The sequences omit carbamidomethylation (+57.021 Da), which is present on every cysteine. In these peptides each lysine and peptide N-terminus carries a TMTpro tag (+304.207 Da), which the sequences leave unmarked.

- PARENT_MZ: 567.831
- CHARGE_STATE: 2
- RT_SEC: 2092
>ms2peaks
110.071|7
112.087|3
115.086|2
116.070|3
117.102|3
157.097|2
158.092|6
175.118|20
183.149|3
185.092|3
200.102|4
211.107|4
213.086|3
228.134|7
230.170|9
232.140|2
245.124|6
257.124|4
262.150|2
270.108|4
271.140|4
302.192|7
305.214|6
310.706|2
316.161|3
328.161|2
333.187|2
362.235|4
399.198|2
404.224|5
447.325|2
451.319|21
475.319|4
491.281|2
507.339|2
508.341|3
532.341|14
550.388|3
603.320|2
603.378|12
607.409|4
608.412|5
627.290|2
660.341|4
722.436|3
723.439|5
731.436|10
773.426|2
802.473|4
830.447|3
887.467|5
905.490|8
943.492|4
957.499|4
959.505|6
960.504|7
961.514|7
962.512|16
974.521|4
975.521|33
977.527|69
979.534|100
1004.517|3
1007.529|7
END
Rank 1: GLGAQAASR (confidence 0.99)
Modified residues: only the fixed ones
Elemental formula: C41[13C]7H84N14[15N]2O15
Monoisotopic mass: 1133.6478 Da
Bonds covered: 8 of 8
Precursor neutral mass: 1133.647 Da
Cleavage: one end was not made by the enzyme
Order taken from the database: none
Peak assignments:
175.12 y1+
532.34 b3+
603.38 b4+
731.44 b5+
158.09 y1-NH3+
245.12 y2-NH3+
305.21 cleaved tag
404.22 y4+
802.47 b6+
362.24 b1+
660.34 y7+
475.32 b2+
112.09 R-NH3 immonium
316.16 y3-NH3+
447.33 a2+
262.15 y2+
603.32 y6+
773.43 y8+
333.19 y3+

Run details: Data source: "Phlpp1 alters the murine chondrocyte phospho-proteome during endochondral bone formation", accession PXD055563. Source organism: Mus musculus. Experimental condition: material: chondrocytes; extract: total protein (unenriched); fraction: 02. The protease here was trypsin. Measured on Orbitrap Fusion Lumos.